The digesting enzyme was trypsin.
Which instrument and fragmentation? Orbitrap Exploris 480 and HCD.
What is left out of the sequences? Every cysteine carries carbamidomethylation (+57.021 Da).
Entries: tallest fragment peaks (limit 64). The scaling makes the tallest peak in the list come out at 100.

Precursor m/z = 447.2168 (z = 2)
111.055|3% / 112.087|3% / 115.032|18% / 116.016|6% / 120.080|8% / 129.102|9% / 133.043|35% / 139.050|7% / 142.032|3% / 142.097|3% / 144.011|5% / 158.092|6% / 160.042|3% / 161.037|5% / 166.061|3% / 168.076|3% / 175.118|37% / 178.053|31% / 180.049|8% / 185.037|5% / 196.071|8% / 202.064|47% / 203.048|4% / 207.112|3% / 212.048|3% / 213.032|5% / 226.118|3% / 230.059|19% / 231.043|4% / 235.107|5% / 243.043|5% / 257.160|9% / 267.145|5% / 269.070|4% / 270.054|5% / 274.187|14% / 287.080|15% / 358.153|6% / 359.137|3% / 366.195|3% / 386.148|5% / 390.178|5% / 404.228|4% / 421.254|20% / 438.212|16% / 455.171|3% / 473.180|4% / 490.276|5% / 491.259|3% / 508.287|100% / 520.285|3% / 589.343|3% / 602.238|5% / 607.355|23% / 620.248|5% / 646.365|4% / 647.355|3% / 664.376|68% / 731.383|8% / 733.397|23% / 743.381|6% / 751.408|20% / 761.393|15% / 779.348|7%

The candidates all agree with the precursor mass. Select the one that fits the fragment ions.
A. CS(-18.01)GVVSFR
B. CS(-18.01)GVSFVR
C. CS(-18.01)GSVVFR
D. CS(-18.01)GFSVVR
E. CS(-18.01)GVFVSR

Option: B; peptide: CS(-18.01)GVSFVR. The matched b and y ions number 8 for A, 12 for B, 8 for C, 8 for D and 8 for E.

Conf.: probable
Assignments:
112.087: imm. R-NH3
120.080: imm. F
133.043: a1+
158.092: y1-NH3+
175.118: y1+
202.064: a2+
207.112: internal SF-CO
212.048: b2-H2O+
226.118: internal S(-18.01)GV
230.059: b2+
235.107: internal SF
257.160: y2-NH3+
269.070: b3-H2O+
274.187: y2+
287.080: b3+
358.153: a4+
386.148: b4+
404.228: y3-NH3+
421.254: y3+
438.212: parent-H2O++
455.171: b5-H2O+
473.180: b5+
490.276: y4-H2O+
491.259: y4-NH3+
508.287: y4+
589.343: y5-H2O+
602.238: b6-H2O+
607.355: y5+
620.248: b6+
646.365: y6-H2O+
647.355: y6-NH3+
664.376: y6+
733.397: y7+